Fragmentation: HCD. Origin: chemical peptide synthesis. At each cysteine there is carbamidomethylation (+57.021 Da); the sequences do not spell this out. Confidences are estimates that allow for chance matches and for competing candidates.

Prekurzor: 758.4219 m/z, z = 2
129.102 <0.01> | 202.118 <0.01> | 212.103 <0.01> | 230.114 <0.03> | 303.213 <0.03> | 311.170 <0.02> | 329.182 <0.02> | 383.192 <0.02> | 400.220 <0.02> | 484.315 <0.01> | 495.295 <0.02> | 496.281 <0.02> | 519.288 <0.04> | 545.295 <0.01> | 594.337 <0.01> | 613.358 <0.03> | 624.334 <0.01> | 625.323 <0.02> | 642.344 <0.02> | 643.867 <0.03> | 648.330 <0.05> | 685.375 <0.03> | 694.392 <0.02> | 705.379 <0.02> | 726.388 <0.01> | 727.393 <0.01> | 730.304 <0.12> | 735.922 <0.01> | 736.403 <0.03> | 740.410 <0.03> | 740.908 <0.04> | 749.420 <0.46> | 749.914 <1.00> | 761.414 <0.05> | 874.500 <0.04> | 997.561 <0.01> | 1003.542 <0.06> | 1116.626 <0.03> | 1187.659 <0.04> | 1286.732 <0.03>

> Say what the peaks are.
303.213 [y2 +RK], 519.288 [y4 +SE], 648.330 [y5 +E], 761.414 [y6 +L], 874.500 [y7 +L], 1003.542 [y8 +E], 1116.626 [y9 +L], 1187.659 [y10 +A], 594.337 [y10++], 1286.732 [y11 +V], 643.867 [y11++], 694.392 [y12++ +T], 230.114 [b2 +QT], 329.182 [b3 +V], 400.220 [b4 +A], 642.344 [b6 +LE], 997.561 [b9 +LLE], 685.375 [b12++ +SER], 129.102 [y1-H2O], 212.103 [b2-H2O], 311.170 [b3-H2O], 383.192 [b4-NH3], 495.295 [b5-H2O], 496.281 [b5-NH3], 624.334 [b6-H2O], 625.323 [b6-NH3], 202.118 [a2], 749.420 [precursor-H2O++], 749.914 [precursor-NH3++]

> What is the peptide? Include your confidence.
QTVALELLESERK
Conf.: firm, 99%

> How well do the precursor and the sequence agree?
The deviation from the calculated m/z of 758.4225 is -0.8 ppm.

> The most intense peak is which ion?
The annotation at m/z 749.914 is precursor-NH3++, which stands for the whole peptide after loss of ammonia.